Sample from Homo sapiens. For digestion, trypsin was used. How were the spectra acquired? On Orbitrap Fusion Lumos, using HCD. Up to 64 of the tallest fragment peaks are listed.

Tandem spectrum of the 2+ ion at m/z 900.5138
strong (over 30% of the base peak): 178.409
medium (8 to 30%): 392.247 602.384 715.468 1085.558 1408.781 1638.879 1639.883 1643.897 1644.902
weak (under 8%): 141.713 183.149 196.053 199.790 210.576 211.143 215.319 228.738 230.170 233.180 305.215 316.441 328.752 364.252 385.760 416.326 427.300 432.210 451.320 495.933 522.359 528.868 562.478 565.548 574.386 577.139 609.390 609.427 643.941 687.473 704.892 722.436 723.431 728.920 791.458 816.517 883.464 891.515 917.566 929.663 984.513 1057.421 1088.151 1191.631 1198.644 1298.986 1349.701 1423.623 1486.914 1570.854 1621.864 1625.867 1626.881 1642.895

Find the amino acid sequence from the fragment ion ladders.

The neutral mass calculated from the precursor m/z 900.5138 and charge 2+ is 1799.013 Da.

Series: y; read from: C-terminus; start: water plus a proton (19.018):
y1 451.320: +432.302 = K(+304.21)
y2 522.359: +71.039 = A
y3 609.390: +87.031 = S
y4 723.431: +114.041 = N
y5 883.464: +160.033 = C(+57.02)
y6 984.513: +101.049 = T
y7 1085.558: +101.045 = T
y8 1198.644: +113.086 = L/I
y10 1408.781: +210.137 = a gap that fits L/I + P (order open)
End of the y ladder to MH+: 391.24 = S with the terminal +304.21

The b series goes from the N-terminus, and its starting value is a proton (1.007):
b1 392.247: +391.240 = S with the terminal +304.21
b3 602.384: +210.137 = a gap that fits L/I + P (order open)
b4 715.468: +113.084 = L/I
b5 816.517: +101.049 = T
b6 917.566: +101.049 = T
b8 1191.631: +274.065 = a gap that fits C(+57.02) + N (order open)
b10 1349.701: +158.070 = a gap that fits A + S, or G + T (order open)
Gap between the last b ion and the whole peptide (MH+, less water): 432.31 = K(+304.21)

Reading, N- to C-terminus: (+304.21)-S[gap 210.137]LTTC(+57.02)NSAK(+304.21) (unresolved stretches are given as masses). Each L may be isoleucine.

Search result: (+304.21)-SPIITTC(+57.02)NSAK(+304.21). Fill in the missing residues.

- PI: calculated 210.137, observed 210.137
Peptide mass: 1799.011 Da (calculated).

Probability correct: 99%
Peaks accounted for: {"cleaved tag": 305.22, "a1": 364.25, "b1": 392.25, "y1": 451.32, "y2": 522.36, "a3": 574.39, "b3": 602.38, "y3": 609.39, "a4": 687.47, "y10(2+)": 704.89, "b4": 715.47, "y4": 723.43, "b5": 816.52, "y5": 883.46, "p-H2O(2+)": 891.52, "b6": 917.57, "y6": 984.51, "y7": 1085.56, "b8": 1191.63, "y8": 1198.64, "b10": 1349.70, "y10": 1408.78}